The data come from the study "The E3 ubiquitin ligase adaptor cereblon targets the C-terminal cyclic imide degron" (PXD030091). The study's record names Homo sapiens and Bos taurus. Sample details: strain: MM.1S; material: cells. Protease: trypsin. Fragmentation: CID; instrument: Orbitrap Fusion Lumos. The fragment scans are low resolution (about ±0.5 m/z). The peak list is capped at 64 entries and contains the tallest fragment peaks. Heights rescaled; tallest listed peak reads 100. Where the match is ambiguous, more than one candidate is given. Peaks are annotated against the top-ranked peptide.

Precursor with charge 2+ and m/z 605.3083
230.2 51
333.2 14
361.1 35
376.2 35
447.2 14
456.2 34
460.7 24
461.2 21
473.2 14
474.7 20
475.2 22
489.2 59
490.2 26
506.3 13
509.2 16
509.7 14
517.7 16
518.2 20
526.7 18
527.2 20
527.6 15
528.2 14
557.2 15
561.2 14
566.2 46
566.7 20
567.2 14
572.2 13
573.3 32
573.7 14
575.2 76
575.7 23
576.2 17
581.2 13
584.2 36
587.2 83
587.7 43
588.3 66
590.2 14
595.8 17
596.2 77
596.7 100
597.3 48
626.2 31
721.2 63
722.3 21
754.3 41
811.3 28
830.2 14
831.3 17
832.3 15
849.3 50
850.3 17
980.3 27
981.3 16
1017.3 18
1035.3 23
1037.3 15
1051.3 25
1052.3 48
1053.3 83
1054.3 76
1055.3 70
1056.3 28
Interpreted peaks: 333.2 (a1) | 361.1 (b1) | 456.2 (y4) | 461.2 (a2) | 489.2 (b2) | 490.2 (b2 isotope) | 584.2 (y5) | 596.2 (prec-H2O++) | 626.2 (b3) | 721.2 (y6) | 722.3 (y6 isotope) | 754.3 (b4) | 811.3 (b5) | 831.3 (y7-H2O) | 849.3 (y7) | 850.3 (y7 isotope) | 1017.3 (b7-H2O) | 1035.3 (b7)
Sequence: (tmt)-MQHQGHSR (confident, 99%)
Precursor mass error: -1.3 ppm
Share of listed intensity explained: 30%
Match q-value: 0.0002
Measured neutral mass: 1208.602 Da